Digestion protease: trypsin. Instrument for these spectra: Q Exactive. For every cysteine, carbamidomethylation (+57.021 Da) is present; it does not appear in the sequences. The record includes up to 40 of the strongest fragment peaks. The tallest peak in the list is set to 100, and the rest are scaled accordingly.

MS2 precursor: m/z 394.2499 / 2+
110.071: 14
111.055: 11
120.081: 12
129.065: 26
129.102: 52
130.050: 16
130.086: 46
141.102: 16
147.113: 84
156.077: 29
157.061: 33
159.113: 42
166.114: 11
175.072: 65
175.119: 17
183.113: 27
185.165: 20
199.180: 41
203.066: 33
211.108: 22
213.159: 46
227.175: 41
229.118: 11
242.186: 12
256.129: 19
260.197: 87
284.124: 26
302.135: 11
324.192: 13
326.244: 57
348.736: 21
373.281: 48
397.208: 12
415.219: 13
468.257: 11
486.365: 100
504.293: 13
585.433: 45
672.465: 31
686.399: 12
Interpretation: N(+0.98)SVLLIK (99%)
Elemental formula: C36H66N8O11
Precursor error: +0.2 ppm
Matched intensity: 70%
Bond coverage: 6 of 6
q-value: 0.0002
Neutral mass: 786.485 Da
Order not shown by the fragments: none
Fragment assignments:
110.071: 14 (n/a)
111.055: 11 (n/a)
120.081: 12 (n/a)
129.065: 26 (n/a)
129.102: 52 (y1-H2O)
130.050: 16 (n/a)
130.086: 46 (y1-NH3)
141.102: 16 (n/a)
147.113: 84 (y1)
156.077: 29 (n/a)
157.061: 33 (n/a)
159.113: 42 (n/a)
166.114: 11 (n/a)
175.072: 65 (a2)
175.119: 17 (n/a)
183.113: 27 (n/a)
185.165: 20 (internal-VL-CO)
199.180: 41 (internal-LL-CO)
203.066: 33 (b2)
211.108: 22 (n/a)
213.159: 46 (internal-VL)
227.175: 41 (internal-LL)
229.118: 11 (n/a)
242.186: 12 (y2-H2O)
256.129: 19 (n/a)
260.197: 87 (y2)
284.124: 26 (b3-H2O)
302.135: 11 (b3)
324.192: 13 (n/a)
326.244: 57 (internal-VLL)
348.736: 21 (n/a)
373.281: 48 (y3)
397.208: 12 (b4-H2O)
415.219: 13 (b4)
468.257: 11 (n/a)
486.365: 100 (y4)
504.293: 13 (n/a)
585.433: 45 (y5)
672.465: 31 (y6)
686.399: 12 (n/a)